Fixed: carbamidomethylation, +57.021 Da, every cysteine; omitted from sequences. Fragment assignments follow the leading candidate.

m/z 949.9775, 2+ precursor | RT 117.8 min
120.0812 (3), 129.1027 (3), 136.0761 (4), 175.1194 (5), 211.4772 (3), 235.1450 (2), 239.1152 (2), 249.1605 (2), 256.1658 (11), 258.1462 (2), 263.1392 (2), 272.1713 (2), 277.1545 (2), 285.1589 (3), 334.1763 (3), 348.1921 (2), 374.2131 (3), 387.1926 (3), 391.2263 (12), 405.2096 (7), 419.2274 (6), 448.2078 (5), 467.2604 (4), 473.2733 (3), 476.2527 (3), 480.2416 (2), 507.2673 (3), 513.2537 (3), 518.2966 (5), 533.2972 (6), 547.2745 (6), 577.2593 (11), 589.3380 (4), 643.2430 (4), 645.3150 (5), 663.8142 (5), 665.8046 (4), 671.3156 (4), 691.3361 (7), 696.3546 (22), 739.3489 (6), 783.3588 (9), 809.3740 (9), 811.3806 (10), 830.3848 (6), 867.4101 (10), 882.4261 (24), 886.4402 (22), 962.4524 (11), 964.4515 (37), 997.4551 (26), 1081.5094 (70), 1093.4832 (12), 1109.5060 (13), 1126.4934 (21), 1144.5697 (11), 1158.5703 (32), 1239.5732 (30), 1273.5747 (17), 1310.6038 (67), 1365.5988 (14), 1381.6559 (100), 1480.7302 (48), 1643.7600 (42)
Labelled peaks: y4 (533.2972), y5 (696.3546), y6 (811.3806), y7 (882.4261), y8 (997.4551), y9 (1126.4934), y10 (1239.5732), y11 (1310.6038), y12 (1381.6559), y12++ (691.3361), y13 (1480.7302), y14 (1643.7600), b3 (256.1658), b4 (419.2274), b5 (518.2966), b6 (589.3380), y1-H2O (129.1027), y2-H2O (258.1462), y3-H2O (387.1926), int YV-CO (235.1450), int LY-CO (249.1605), int YV (263.1392), int LY (277.1545), int YVA (334.1763), int ALY (348.1921), imm Y (136.0761)
Proposed sequence: AALYVAAIEDADYKEEK [0.99]
Modified residues: none; Precursor error: +5.0 ppm; Matched intensity: 54%; Bond coverage: 11 of 16; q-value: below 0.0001; Species: Toxoplasma gondii; Precursor neutral mass: 1897.940 Da; Order not shown by the fragments: A1-L3, K14-K17

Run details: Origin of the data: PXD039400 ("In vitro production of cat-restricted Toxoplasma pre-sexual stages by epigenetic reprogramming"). The study covers Homo sapiens and Toxoplasma gondii RH. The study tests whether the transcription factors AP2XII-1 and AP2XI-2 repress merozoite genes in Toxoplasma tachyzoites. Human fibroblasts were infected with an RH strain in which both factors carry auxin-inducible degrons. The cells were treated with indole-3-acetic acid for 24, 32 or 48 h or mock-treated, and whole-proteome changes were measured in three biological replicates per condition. Enzymatic digestion was performed using trypsin. Note that the instrument was Q Exactive HF.